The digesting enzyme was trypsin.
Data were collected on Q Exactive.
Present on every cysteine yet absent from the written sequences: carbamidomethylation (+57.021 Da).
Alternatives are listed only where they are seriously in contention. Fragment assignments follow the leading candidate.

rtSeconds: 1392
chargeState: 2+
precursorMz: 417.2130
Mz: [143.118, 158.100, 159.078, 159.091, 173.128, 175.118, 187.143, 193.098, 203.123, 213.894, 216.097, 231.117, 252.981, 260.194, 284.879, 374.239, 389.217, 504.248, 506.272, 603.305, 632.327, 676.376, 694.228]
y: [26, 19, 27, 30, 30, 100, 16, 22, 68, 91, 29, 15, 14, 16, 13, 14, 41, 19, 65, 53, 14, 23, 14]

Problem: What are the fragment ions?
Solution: 175.12 (y1) | 203.12 (a2) | 231.12 (b2) | 389.22 (y3) | 504.25 (y4) | 603.31 (y5)

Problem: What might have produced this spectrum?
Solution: MVVDVDR
How sure: very high